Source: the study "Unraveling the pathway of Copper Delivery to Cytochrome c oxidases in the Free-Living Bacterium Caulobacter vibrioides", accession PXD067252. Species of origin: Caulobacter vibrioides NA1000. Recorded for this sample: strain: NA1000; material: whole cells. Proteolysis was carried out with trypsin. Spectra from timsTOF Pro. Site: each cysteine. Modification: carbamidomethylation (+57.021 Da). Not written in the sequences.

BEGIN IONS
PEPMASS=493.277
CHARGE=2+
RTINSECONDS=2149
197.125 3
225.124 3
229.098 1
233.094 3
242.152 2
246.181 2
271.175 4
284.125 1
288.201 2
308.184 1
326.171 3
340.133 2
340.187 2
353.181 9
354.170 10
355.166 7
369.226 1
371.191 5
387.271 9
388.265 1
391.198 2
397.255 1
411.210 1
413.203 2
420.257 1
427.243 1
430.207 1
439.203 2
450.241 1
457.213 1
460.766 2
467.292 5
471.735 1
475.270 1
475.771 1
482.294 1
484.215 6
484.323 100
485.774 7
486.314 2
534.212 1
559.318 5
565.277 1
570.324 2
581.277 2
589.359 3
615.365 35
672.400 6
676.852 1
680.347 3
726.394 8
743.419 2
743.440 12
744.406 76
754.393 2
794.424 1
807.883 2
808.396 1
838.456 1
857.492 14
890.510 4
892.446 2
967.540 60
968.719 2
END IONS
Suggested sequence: QLEMPVIR
Assignment confidence: very strong
Formula: C43H76N12O12S
Theoretical neutral mass: 984.5426 Da
Cleavages seen: 6 of 7
Protein: NADH-quinone oxidoreductase chain E (nuoE, A0A0H3C808)
Residues: 65-72
Species: Caulobacter vibrioides
Neutral mass: 984.539 Da
Residues whose order the peaks leave open: I7-R8
Fragment ions: 225.124 b2-17, 229.098 int. MP, 242.152 b2, 271.175 y2-17, 288.201 y2, 308.184 y5^2+, 353.181 b3-18, 354.170 b3-17, 371.191 b3, 387.271 y3, 457.213 int. EMPV, 467.292 y4-17, 484.215 b4-18, 484.323 y4, 581.277 b5-18, 615.365 y5, 680.347 b6-18, 726.394 y6-18, 744.406 y6, 857.492 y7